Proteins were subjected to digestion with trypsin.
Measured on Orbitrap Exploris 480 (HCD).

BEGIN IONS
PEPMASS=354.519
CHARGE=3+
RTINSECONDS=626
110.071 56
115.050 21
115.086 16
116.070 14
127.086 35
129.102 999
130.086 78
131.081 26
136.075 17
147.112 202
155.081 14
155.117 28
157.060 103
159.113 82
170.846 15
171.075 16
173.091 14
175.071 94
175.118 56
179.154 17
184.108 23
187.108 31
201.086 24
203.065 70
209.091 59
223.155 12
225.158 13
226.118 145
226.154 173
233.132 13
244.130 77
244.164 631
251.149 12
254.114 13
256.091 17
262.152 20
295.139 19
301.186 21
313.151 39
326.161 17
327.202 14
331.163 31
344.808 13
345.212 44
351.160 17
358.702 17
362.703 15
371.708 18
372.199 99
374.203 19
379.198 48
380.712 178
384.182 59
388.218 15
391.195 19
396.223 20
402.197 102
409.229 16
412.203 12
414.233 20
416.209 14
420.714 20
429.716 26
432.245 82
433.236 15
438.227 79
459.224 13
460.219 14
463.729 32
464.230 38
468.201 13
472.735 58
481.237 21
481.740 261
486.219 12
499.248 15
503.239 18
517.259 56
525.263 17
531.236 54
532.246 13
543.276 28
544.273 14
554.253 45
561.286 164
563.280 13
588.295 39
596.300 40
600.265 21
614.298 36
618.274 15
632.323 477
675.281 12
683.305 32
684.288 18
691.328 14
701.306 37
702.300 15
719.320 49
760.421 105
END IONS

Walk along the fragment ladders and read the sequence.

Since the precursor at m/z 354.519 has charge 3+, its neutral mass is 1060.535 Da.

y-ion series, C-terminus onward, starting at 19.018 (water plus a proton):
y1 147.112: +128.094 = K
y2 244.164: +97.052 = P
y3 345.212: +101.048 = T
y4 432.245: +87.033 = S
y5 561.286: +129.041 = E
y6 632.323: +71.037 = A
y7 760.421: +128.098 = K
Step from the final y ion to the whole peptide (MH+): 301.12 = a gap that could be D + W

Reading, N- to C-terminus: <301.12>KAESTPK (unresolved stretches are given as masses).

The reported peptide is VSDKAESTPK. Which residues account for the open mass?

VSD accounts for the 301.12 gap (calc. 301.127).
The whole peptide comes to 1060.540 Da, against 1060.535 measured.

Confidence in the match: 0.99
What each peak is:
y1-H2O+: 129.102
y1-NH3+: 130.086
y1+: 147.112
a2+: 159.113
internal-AE-CO: 173.091
internal-SD-CO: 175.071
b2+: 187.108
internal-AE: 201.086
internal-SD: 203.065
y2-H2O+: 226.154
internal-DK: 244.130
y2+: 244.164
y3-H2O+: 327.202
y3+: 345.212
y7-H2O++: 371.708
y7-NH3++: 372.199
y7++: 380.712
internal-SDKA: 402.197
y4-H2O+: 414.233
internal-KAES: 416.209
y8-NH3++: 429.716
y4+: 432.245
y8++: 438.227
y9-H2O++: 472.735
y9++: 481.740
y5-H2O+: 543.276
y5+: 561.286
y6+: 632.323
y7+: 760.421